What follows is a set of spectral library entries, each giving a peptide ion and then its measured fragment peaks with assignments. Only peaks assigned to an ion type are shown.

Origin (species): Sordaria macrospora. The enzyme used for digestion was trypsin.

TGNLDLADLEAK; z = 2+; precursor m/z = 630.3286
```text
* mz = 874.4523, rel_int = 1.000, ann = y8
* mz = 273.1188, rel_int = 0.654, ann = b3
* mz = 759.4253, rel_int = 0.604, ann = y7
* mz = 646.3409, rel_int = 0.566, ann = y6
* mz = 987.5325, rel_int = 0.330, ann = y9
* mz = 159.0765, rel_int = 0.295, ann = b2
* mz = 218.1502, rel_int = 0.260, ann = y2
* mz = 575.3029, rel_int = 0.234, ann = y5
* mz = 460.2771, rel_int = 0.229, ann = y4
* mz = 200.1395, rel_int = 0.221, ann = y2-H2O
* mz = 484.2029, rel_int = 0.132, ann = b5-NH3
* mz = 147.1129, rel_int = 0.118, ann = y1
* mz = 358.2084, rel_int = 0.118, ann = a4
* mz = 129.1025, rel_int = 0.118, ann = y1-H2O
* mz = 347.1905, rel_int = 0.117, ann = y3
* mz = 228.1339, rel_int = 0.108, ann = internal NL
* mz = 501.2291, rel_int = 0.101, ann = b5
* mz = 329.1807, rel_int = 0.097, ann = y3-H2O
* mz = 386.2032, rel_int = 0.097, ann = b4
* mz = 429.1982, rel_int = 0.089, ann = internal ADLE
* mz = 415.1842, rel_int = 0.087, ann = internal DLAD
* mz = 229.1169, rel_int = 0.083, ann = internal LD
* mz = 300.1544, rel_int = 0.077, ann = internal DLA
* mz = 201.1249, rel_int = 0.072, ann = y2-NH3
* mz = 542.2826, rel_int = 0.062, ann = y10-H2O++
* mz = 245.1254, rel_int = 0.055, ann = a3
* mz = 130.0862, rel_int = 0.046, ann = y1-NH3
* mz = 597.2821, rel_int = 0.046, ann = b6-NH3
* mz = 255.1087, rel_int = 0.042, ann = b3-H2O
* mz = 1158.5928, rel_int = 0.036, ann = y11
* mz = 88.0401, rel_int = 0.034, ann = immonium D
* mz = 358.1602, rel_int = 0.033, ann = internal DLE
* mz = 285.1574, rel_int = 0.029, ann = internal GNL
* mz = 1084.5471, rel_int = 0.028, ann = y10-NH3
* mz = 215.1393, rel_int = 0.027, ann = internal LE-CO
* mz = 856.4377, rel_int = 0.026, ann = y8-H2O
* mz = 1141.5677, rel_int = 0.024, ann = y11-NH3
* mz = 413.2378, rel_int = 0.022, ann = internal LDLA
* mz = 400.1810, rel_int = 0.020, ann = internal GNLD
* mz = 483.2230, rel_int = 0.019, ann = b5-H2O
* mz = 243.1342, rel_int = 0.019, ann = internal LE
* mz = 141.0659, rel_int = 0.016, ann = b2-H2O
* mz = 368.1939, rel_int = 0.015, ann = b4-H2O
* mz = 343.1631, rel_int = 0.014, ann = internal NLD
* mz = 369.1744, rel_int = 0.013, ann = b4-NH3
```
Reliability: almost certain, 99%